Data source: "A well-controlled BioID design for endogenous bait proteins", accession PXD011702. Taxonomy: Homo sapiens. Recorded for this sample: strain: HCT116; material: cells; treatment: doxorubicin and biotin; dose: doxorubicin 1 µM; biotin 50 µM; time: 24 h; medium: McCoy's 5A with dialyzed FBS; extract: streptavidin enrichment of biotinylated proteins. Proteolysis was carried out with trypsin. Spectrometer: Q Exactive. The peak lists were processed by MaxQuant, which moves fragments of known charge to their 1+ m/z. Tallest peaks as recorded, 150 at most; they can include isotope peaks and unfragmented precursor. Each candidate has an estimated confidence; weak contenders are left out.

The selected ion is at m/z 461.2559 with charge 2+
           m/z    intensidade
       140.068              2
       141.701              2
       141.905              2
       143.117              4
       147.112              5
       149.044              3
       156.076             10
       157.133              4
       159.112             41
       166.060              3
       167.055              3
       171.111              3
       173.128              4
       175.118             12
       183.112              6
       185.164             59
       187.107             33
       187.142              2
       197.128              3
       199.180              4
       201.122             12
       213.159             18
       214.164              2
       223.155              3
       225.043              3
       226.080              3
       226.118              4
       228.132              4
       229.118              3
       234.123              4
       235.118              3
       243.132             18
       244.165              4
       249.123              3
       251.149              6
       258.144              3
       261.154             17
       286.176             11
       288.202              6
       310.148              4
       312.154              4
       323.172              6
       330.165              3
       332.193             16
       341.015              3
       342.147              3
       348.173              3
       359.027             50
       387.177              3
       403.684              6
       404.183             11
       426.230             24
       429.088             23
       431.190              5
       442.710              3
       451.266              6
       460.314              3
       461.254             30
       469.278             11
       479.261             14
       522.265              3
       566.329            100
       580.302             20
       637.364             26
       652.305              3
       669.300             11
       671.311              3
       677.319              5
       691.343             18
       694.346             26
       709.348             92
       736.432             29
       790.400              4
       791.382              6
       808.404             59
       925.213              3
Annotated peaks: 147.112 is y1, 261.154 is y2, 332.193 is y3, 479.261 is y4, 580.302 is y5, 709.348 is y6, 808.404 is y7, 213.159 is b2, 691.343 is y6-H2O, 790.400 is y7-H2O, 791.382 is y7-NH3, 185.164 is a2, 461.254 is prec 2+, 312.154 is int. VET-H2O, 330.165 is int. VET, 214.164 is b2 13C
ID: IVETFANK (99%)
Chemical formula: C42H68N10O13
Error: +0.6 ppm
Cleavages seen: 7 of 7
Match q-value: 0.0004
Protein match: E3 SUMO-protein ligase RanBP2 (RANBP2, P49792)
Location: 372-379
Protein's organism: Homo sapiens